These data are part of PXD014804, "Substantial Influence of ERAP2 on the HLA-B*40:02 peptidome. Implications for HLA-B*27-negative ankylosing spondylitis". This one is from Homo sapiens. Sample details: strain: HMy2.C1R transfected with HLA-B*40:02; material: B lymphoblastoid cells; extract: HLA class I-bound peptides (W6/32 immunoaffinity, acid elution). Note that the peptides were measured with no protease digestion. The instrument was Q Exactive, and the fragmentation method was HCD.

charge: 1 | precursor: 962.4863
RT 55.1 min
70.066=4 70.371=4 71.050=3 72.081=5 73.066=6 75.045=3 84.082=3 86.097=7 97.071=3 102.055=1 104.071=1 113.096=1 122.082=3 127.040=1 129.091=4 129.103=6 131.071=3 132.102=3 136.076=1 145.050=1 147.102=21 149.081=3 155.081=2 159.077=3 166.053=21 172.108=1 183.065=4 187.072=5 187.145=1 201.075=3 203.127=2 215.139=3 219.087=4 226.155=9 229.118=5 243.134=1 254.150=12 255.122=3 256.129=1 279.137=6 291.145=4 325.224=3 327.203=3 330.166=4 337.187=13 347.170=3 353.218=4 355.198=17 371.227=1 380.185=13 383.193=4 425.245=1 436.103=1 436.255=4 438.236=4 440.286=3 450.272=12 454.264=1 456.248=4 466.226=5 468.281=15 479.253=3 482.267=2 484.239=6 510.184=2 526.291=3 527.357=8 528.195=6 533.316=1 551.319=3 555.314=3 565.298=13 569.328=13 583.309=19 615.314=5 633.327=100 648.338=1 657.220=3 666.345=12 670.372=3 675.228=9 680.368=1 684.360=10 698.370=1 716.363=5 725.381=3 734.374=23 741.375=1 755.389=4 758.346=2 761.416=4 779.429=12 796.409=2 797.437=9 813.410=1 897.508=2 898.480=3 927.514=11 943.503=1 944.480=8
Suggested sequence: VETPGVTIM(+15.99)
Confidence in the match: 99%
Mods: oxidation on M9
Formula: C41H71N9O15S
Calculated mass: 961.4790 Da
Intensity explained: 61%
Bonds covered: 6 of 8
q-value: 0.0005
Identified fragments: 70.066 (P immonium); 72.081 (V immonium); 86.097 (L/I immonium); 102.055 (E immonium); 155.081 (PG internal); 166.053 (y1); 215.139 (y2-CH4SO); 229.118 (b2); 254.150 (PGV internal); 256.129 (TPG internal); 279.137 (y2); 330.166 (b3); 355.198 (TPGV internal); 371.227 (GVTI internal); 380.185 (y3); 456.248 (a5); 466.226 (b5-H2O); 468.281 (PGVTI internal); 479.253 (y4); 484.239 (b5); 555.314 (a6); 565.298 (b6-H2O); 569.328 (y6-CH4SO); 583.309 (b6); 615.314 (y6-H2O); 633.327 (y6); 666.345 (b7-H2O); 670.372 (y7-CH4SO); 684.360 (b7); 716.363 (y7-H2O); 734.374 (y7); 779.429 (b8-H2O); 797.437 (b8); 944.480 (p-H2O)